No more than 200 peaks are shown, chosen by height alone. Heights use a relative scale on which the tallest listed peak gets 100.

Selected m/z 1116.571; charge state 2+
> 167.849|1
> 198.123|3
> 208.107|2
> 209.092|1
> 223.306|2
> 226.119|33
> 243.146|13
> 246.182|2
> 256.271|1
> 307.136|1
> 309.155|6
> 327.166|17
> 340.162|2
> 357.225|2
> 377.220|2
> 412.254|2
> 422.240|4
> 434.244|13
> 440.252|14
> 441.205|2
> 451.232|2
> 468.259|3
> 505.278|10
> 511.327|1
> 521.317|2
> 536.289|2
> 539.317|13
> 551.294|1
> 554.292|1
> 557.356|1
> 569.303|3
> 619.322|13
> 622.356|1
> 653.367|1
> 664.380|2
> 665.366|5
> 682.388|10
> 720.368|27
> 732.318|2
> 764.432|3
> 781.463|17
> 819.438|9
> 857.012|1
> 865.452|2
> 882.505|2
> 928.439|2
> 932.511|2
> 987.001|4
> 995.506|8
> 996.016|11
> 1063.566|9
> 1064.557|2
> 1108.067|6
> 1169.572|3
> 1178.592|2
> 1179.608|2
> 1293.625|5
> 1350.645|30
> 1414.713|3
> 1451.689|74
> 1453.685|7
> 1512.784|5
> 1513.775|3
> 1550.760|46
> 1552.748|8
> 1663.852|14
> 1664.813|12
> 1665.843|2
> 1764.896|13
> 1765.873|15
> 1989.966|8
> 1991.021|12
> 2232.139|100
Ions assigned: y2 +VK = 246.182, y3 +M = 377.220, y4 +G = 434.244, y5 +A = 505.278, y6 +N = 619.322, y7 +T = 720.368, y8 +V = 819.438, y9 +L = 932.511, y10 +M = 1063.566, y11 +D = 1178.592, y12 +D = 1293.625, y13 +G = 1350.645, y14 +T = 1451.689, y15 +V = 1550.760, y16 +L = 1663.852, y17 +T = 1764.896, y19 +PQ = 1989.966, y19++ = 995.506, b2 +KN = 243.146, b4 +PQ = 468.259, b5 +T = 569.303, b6 +L = 682.388, b7 +V = 781.463, b8 +T = 882.505, b11 +GDD = 1169.572, b14 +MLV = 1512.784, y19-NH3++ = 987.001, b2-NH3 = 226.119, b4-NH3 = 451.232, b5-H2O = 551.294, b6-H2O = 664.380, b6-NH3 = 665.366, b7-NH3 = 764.432, prec-NH3++ = 1108.067, prec = 2232.139, PQT-H2O internal = 309.155, PQT internal = 327.166, NPQ internal = 340.162, PQTL internal = 440.252, PQTLV internal = 539.317, y19++ 13C = 996.016, b14 13C = 1513.775
Peptide matches:
1. KNPQTLVTGDDMLVTNAGMVK	99%
Molecular formula: C94H162N26O32S2; Explained intensity: 85%; Bond coverage: 17 of 20; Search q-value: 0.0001; From protein: Enolase (eno, A0A060HIS3); Stretches of unproven order: K1-N2, P3-Q4, V20-K21

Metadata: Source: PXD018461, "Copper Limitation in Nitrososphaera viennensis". Material from Nitrososphaera viennensis EN76 was analysed. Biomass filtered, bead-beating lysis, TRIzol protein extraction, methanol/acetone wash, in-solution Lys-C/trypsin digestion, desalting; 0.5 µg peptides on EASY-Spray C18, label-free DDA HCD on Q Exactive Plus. Sample conditions: strain: EN76; material: cells; treatment: copper limitation (TETA chelator); time: 13 days; extract: TRIzol protein extract. The enzyme used for digestion was trypsin. Source instrument: Q Exactive Plus. The software merged each recognised isotope cluster into one peak at charge 1.